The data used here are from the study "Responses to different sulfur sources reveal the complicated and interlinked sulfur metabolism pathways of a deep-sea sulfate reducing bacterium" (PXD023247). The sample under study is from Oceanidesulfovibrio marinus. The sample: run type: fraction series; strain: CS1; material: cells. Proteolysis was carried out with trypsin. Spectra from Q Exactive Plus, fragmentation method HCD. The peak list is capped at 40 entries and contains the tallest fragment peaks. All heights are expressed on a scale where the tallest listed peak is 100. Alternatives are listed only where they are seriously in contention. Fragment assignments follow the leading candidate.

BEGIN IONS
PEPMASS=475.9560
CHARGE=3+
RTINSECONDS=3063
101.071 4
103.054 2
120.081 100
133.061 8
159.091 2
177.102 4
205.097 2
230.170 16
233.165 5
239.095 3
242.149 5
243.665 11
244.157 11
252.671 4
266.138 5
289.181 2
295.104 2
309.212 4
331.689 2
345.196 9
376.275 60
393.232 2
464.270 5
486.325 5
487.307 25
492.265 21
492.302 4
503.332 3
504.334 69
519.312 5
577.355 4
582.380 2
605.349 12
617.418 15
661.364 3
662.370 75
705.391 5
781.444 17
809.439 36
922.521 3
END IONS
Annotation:
ion	m/z
y1	376.275
y2	504.334
y2(2+)	252.671
y3	617.418
y3(2+)	309.212
b1	345.196
b2	492.265
b3	605.349
b4	662.370
b5	809.439
b6	922.521
y2-H2O	486.325
y2-NH3	487.307
y2-NH3(2+)	244.157
a2	464.270
a3	577.355
a5	781.444
GF-CO internal	177.102
GF internal	205.097
LQ internal	242.149
Imm-Q	101.071
Imm-F	120.081
cleaved tag	230.170
Best match: [+229.1629]-DFIGFLQK[+229.1629]
Posterior probability: 0.99
PTMs: a TMT 6/10/11-plex tag on the N-terminus and a TMT 6/10/11-plex tag on K8; Formula: C63[13C]8H110N12[15N]2O16; Calculated monoisotopic mass: 1424.8433 Da; Mass error: +2.0 ppm; Intensity explained: 89%; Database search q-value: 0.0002; Species: Oceanidesulfovibrio marinus